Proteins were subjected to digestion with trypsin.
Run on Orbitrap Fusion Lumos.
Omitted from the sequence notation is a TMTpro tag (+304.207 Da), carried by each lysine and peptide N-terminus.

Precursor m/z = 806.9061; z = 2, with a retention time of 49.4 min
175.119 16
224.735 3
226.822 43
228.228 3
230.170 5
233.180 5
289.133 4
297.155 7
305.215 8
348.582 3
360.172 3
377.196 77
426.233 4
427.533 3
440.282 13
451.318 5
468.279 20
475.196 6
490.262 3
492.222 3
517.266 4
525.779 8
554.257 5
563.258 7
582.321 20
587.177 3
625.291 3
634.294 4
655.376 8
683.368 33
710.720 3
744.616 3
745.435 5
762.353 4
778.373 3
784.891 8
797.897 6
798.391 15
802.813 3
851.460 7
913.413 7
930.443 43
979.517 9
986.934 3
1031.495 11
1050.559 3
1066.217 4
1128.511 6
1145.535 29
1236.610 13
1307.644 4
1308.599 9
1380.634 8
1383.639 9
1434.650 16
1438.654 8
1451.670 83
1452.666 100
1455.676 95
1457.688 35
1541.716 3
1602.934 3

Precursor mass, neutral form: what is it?
1611.798 Da, where the mass equals 2 times (m/z − 1.00728).

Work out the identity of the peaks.
175.119: y1 +R
377.196: y3 +AM
492.222: y4 +D
563.258: y5 +A
634.294: y6 +A
762.353: y7 +Q
930.443: y9 +PA
1031.495: y10 +T
1145.535: y11 +N
468.279: b1 +Y
582.321: b2 +N
683.368: b3 +T
851.460: b5 +PA
979.517: b6 +Q
1050.559: b7 +A
1236.610: b9 +AD
1307.644: b10 +A
289.133: y2-NH3
360.172: y3-NH3
475.196: y4-NH3
913.413: y9-NH3
1128.511: y11-NH3
440.282: a1
655.376: a3
797.897: precursor-H2O++
798.391: precursor-NH3++
297.155: internal PAQ
554.257: internal PAQAAD
305.215: whole tag

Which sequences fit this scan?
1) YNTPAQAADAMR [0.99]

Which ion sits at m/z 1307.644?
What appears at m/z 1307.644 is b10, namely the first 10 residues (YNTPAQAADA), charge 1+.

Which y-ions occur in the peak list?
y1, y3, y4, y5, y6, y7, y9, y10 and y11.